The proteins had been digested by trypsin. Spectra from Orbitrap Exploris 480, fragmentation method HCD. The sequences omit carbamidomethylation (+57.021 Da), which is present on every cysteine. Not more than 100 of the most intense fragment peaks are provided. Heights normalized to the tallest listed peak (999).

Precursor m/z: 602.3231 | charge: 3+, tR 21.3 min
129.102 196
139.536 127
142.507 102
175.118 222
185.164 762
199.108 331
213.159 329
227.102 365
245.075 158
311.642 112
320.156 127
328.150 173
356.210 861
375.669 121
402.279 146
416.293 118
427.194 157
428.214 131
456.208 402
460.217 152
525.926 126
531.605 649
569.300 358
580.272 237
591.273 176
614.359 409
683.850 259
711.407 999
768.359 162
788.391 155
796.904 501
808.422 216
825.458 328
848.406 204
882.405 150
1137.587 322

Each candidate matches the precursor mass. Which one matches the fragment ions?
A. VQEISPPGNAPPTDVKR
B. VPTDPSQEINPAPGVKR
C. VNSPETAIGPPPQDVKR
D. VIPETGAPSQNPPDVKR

VIPETGAPSQNPPDVKR (D).

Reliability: confident, 99%
Peak identities:
mz,ion
175.118,y1
185.164,a2
199.108,internal-PE-CO
213.159,b2
227.102,internal-PE
328.150,internal-PET
356.210,y6^2
402.279,y3
427.194,internal-PSQN
456.208,internal-PETGA
531.605,y15^3
569.300,y10^2
614.359,y5
683.850,y13^2
711.407,y6
788.391,y15-NH3^2
796.904,y15^2
808.422,y7-NH3
825.458,y7
1137.587,y10